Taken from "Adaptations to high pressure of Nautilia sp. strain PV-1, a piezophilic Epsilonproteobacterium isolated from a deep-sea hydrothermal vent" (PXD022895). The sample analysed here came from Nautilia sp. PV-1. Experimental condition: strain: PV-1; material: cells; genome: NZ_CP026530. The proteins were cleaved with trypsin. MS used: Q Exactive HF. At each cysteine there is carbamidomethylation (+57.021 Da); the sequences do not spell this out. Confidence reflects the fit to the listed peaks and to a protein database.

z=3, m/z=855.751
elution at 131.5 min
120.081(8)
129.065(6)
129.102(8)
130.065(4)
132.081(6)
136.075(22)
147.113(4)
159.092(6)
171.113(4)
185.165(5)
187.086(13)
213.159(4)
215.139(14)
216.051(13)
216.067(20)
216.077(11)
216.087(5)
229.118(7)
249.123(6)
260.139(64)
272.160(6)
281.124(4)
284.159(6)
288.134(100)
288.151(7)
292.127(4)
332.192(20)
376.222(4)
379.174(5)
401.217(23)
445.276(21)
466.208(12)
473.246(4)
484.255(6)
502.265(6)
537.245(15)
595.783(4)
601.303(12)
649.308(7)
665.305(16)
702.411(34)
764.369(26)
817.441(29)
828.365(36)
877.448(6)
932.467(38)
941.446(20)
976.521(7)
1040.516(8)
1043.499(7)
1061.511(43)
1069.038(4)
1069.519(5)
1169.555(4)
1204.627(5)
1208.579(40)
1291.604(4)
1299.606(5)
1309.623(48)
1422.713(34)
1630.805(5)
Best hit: VATATSSQGYALM[+15.9949]VEVLYQASGM[+15.9949]R
Confidence: 90%
Competing matches: none close
Mods: oxidation on M13 and oxidation on M23; Calculated mass: 2564.2251 Da; Matched intensity: 24%; Bond coverage: 10 of 23; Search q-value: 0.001; Source protein: Pyruvate synthase subunit PorA (NAMH_0242, B9L7Q8); Residues: 82-105; Precursor neutral mass: 2564.231 Da; Order not fixed by the main ion series: V1-A2, A4-V14, G22-R24
Peak annotations:
379.174 y3
466.208 y4
537.245 y5
665.305 y6
828.365 y7
941.446 y8
1040.516 y9
1169.555 y10
171.113 b2
272.160 b3
473.246 y5-CH4SO
601.303 y6-CH4SO
764.369 y7-CH4SO
877.448 y8-CH4SO
976.521 y9-CH4SO
1204.627 y11-CH4SO
292.127 internal-GYA
376.222 internal-VLY
136.075 Imm-Y